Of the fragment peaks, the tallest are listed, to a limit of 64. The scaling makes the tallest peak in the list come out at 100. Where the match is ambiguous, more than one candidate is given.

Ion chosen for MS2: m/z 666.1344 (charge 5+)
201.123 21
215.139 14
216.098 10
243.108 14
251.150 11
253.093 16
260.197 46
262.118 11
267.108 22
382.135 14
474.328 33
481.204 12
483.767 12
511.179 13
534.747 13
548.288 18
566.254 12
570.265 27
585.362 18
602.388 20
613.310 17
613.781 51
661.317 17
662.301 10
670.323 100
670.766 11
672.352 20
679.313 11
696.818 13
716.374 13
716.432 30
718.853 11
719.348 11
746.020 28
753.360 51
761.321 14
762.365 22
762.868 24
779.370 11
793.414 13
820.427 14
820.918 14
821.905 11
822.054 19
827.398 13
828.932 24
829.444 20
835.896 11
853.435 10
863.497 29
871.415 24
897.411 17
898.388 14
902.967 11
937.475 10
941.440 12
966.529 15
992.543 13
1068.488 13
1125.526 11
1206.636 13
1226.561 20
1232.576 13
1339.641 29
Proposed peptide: ISAGLHHLHEEDPSFAIEHDVEFNQTILK
Estimated confidence: high
Mods: none | Calculated monoisotopic mass: 3325.6368 Da | Precursor error: -0.3 ppm | Share of listed intensity explained: 70% | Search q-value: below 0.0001 | Measured neutral mass: 3325.636 Da | Order not shown by the fragments: I1-S2, A3-H9, E11-D12, I17-E18, T26-I27, L28-K29
Peak labels:
mz,ion
260.20,y2
474.33,y4
602.39,y5
716.43,y6
863.50,y7
992.54,y8
1206.64,y10
672.35,y11^2
793.41,y13^2
828.93,y14^2
201.12,b2
966.53,b9
483.77,b9^2
548.29,b10^2
1339.64,b12
670.32,b12^2
718.85,b13^2
762.37,b14^2
835.90,b15^2
871.42,b16^2
746.02,b20^3
1232.58,b22^2
822.05,b22^3
585.36,y5-NH3
820.43,y14-NH3^2
937.48,y16-NH3^2
661.32,b12-H2O^2
753.36,b14-H2O^2
215.14,int(TI)
216.10,int(SAG)
243.11,int(NQ)
251.15,int(LH)
253.09,int(HD)
262.12,int(FN)
267.11,int(HE)
382.14,int(EHD)
481.20,int(EHDV)
511.18,int(HEED)
719.35,b13^2 isotope
762.87,b14^2 isotope

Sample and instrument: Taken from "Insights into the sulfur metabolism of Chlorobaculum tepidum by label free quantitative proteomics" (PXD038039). organism=Chlorobaculum tepidum TLS. Sample conditions: material: whole cell lysate; time: 20 hours post incubation. Enzymatic digestion was performed using trypsin. Tandem mass spectra were obtained by HCD.